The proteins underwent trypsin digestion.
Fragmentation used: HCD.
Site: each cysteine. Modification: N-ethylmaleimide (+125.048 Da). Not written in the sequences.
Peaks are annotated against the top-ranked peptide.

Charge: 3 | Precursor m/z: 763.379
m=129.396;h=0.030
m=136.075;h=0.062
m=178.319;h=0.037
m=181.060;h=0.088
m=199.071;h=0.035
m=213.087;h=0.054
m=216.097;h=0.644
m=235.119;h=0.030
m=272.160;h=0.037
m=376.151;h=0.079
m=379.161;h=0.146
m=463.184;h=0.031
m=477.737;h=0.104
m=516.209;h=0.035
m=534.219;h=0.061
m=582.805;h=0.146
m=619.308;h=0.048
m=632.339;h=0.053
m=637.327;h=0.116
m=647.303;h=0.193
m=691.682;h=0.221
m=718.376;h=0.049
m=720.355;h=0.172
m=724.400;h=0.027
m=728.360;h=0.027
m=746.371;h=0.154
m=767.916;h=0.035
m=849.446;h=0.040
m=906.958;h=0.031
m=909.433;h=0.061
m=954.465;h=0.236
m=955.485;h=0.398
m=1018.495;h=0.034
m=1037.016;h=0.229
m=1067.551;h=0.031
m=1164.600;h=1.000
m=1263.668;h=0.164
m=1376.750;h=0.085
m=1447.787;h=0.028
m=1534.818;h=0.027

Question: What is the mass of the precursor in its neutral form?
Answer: Applying (m/z − 1.00728) × 3 yields 2287.115 Da.

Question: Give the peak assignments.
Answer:
y6: 720.355
y8: 954.465
y8++: 477.737
y9: 1067.551
y10: 1164.600
y10++: 582.805
y11: 1263.668
y11++: 632.339
y12: 1376.750
y13: 1447.787
y13++: 724.400
y14: 1534.818
y14++: 767.916
y15++: 849.446
y16++: 906.958
y17++: 955.485
y17+++: 637.327
y18++: 1037.016
y18+++: 691.682
b2: 216.097
b3: 379.161
b2-NH3: 199.071
int. PD: 213.087
int. PH: 235.119
int. SAL: 272.160
int. YPD: 376.151
int. PDYS: 463.184
int. PDYSA: 534.219
int. PDYSAL: 647.303
imm Y: 136.075

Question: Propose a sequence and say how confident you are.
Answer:
#1 SQYPDYSALVPLPHPAEFEK (firm)